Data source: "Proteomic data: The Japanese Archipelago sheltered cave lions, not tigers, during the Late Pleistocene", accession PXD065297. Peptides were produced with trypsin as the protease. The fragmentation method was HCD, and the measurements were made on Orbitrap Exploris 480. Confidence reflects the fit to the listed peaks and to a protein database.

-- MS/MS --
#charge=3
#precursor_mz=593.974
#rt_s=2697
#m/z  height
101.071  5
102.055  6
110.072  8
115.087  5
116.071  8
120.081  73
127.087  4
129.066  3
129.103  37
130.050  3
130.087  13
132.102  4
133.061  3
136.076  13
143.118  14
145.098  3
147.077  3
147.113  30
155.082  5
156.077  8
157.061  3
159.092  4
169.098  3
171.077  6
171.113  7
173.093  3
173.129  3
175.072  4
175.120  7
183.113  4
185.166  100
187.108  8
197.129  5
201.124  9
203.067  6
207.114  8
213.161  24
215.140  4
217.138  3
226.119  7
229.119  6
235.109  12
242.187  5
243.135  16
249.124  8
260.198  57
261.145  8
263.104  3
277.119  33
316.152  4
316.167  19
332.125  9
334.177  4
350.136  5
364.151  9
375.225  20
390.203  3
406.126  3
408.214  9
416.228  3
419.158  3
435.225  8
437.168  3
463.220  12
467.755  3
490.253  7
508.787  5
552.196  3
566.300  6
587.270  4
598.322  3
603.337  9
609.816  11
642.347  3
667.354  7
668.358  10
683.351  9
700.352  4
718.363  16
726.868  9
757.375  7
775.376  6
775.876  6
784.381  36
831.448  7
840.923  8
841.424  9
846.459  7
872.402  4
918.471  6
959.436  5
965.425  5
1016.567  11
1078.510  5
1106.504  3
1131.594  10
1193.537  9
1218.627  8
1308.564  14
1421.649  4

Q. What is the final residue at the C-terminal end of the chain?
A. It is lysine (K).

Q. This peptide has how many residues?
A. Length: 16 residues.

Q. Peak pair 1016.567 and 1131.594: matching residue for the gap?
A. The two peaks differ by 115.027; this matches aspartate (D), residue mass 115.027.

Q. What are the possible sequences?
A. VLN[+0.9840]SFSDGLKN[+0.9840]IDDLK
How sure: secure

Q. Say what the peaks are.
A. 147.113 = y1 +K | 260.198 = y2 +L | 375.225 = y3 +D | 490.253 = y4 +D | 603.337 = y5 +I | 718.363 = y6 +N[+0.9840] | 846.459 = y7 +K | 1016.567 = y9 +GL | 508.787 = y9++ | 1131.594 = y10 +D | 566.300 = y10++ | 1218.627 = y11 +S | 609.816 = y11++ | 683.351 = y12++ +F | 726.868 = y13++ +S | 784.381 = y14++ +N[+0.9840] | 840.923 = y15++ +L | 213.161 = b2 +VL | 129.103 = y1-H2O | 130.087 = y1-NH3 | 242.187 = y2-H2O | 700.352 = y6-H2O | 775.376 = y14-H2O++ | 185.166 = a2 | 143.118 = internal GL-CO | 171.113 = internal GL | 175.072 = internal N[+0.9840]S-CO | 201.124 = internal LN[+0.9840]-CO | 203.067 = internal N[+0.9840]S | 207.114 = internal SF-CO | 229.119 = internal LN[+0.9840] | 235.109 = internal SF | 316.152 = internal LN[+0.9840]S | 332.125 = internal N[+0.9840]SF-H2O | 350.136 = internal N[+0.9840]SF | 437.168 = internal N[+0.9840]SFS | 463.220 = internal LN[+0.9840]SF | 120.081 = F immonium | 775.876 = y14-H2O++ isotope | 841.424 = y15++ isotope